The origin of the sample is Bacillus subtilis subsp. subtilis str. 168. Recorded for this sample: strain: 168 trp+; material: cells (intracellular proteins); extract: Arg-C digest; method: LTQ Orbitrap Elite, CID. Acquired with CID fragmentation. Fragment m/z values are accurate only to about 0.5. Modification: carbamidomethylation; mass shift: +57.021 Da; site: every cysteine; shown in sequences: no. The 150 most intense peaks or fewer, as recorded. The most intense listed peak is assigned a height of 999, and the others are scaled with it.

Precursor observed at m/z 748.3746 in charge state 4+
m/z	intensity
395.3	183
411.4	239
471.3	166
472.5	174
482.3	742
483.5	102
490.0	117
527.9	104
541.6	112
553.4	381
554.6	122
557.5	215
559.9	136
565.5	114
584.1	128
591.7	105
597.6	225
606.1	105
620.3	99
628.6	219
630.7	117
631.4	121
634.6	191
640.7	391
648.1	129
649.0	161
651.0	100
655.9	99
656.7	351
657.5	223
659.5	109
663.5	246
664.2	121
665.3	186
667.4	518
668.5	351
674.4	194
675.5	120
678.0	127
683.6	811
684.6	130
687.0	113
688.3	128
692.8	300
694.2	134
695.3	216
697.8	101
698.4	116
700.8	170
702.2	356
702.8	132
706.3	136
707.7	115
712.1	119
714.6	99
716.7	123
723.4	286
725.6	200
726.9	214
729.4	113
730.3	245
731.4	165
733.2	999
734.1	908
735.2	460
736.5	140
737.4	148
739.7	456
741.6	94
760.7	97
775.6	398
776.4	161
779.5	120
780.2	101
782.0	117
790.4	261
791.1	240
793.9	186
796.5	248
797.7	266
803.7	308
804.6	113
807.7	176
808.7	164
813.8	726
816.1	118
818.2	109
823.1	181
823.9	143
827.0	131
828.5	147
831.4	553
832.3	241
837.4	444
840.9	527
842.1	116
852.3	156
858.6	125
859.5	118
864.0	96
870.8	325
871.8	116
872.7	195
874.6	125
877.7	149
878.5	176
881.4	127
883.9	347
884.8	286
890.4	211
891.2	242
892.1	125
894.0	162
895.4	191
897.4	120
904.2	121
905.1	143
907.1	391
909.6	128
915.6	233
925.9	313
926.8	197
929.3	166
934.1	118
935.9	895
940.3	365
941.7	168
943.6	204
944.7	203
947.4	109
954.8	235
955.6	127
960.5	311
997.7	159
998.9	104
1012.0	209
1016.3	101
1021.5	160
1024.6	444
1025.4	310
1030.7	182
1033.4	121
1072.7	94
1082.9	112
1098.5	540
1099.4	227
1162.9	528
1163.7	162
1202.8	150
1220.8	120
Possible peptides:
1) (pyro)-QIDMLKKELESLIHQEEFENAAHVR (confidence 0.99)
Calculated mass: 2989.4968 Da
Error: -9.2 ppm
Matched intensity: 22%
Assigned peaks: 411.4 y3, 482.3 y4, 553.4 y5, 667.4 y6, 796.5 y7, 943.6 y8, 1072.7 y9, 471.3 b4, 831.4 b14++, 1024.6 b17++, 683.6 b17+++, 1098.5 b18++, 1162.9 b19++, 775.6 b19+++, 813.8 b20+++, 837.4 b21+++, 483.5 y4 isotope, 554.6 y5 isotope